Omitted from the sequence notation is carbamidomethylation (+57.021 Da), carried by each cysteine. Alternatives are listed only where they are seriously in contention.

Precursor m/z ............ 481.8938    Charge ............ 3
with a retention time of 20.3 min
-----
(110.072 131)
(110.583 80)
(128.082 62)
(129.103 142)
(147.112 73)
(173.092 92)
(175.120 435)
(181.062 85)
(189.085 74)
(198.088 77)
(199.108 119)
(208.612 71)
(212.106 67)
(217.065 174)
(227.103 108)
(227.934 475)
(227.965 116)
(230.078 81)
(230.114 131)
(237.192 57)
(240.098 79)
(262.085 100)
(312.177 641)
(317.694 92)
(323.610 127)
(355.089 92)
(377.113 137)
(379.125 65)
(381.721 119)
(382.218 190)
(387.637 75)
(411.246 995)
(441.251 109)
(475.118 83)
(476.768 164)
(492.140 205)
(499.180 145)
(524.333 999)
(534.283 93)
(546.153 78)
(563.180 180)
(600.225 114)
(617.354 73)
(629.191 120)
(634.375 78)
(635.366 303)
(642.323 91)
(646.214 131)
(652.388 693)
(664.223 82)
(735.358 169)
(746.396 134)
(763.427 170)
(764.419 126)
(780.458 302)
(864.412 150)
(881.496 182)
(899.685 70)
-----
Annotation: Imm-H (110.07) | int AT (173.09) | y1 (175.12) | b2-CH4SO (198.09) | int ND (230.08) | int TQ (230.11) | b2 (262.09) | y2 (312.18) | b3 (377.11) | y6-NH3²⁺ (382.22) | y3 (411.25) | y7²⁺ (441.25) | b4-NH3 (475.12) | y8²⁺ (476.77) | b4 (492.14) | b5-CH4SO (499.18) | y4 (524.33) | y9²⁺ (534.28) | b5-NH3 (546.15) | b5 (563.18) | b6-CH4SO (600.23) | y5-NH3 (635.37) | b6-H2O (646.21) | y5 (652.39) | b6 (664.22) | y6-NH3 (763.43) | y7 (881.50)
Proposed peptide: M(ox)NDDATQQLVHR
Reliability: near certain, 99%
Other candidates: nothing close
Mods: oxidation on M1
Chemical formula: C57H94N20O22S
Monoisotopic mass: 1442.6572 Da
Error: +1.6 ppm
Matched intensity: 65%
Bond coverage: 10 of 11
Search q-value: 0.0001
Order not fixed by the main ion series: M1-N2

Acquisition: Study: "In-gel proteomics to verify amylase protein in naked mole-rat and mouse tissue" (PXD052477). The study's record names Mus musculus and Heterocephalus glaber. The sample: extract: in-gel tryptic digest. The peptides come from proteins digested with trypsin. Spectra from Orbitrap Exploris 480, fragmentation method HCD.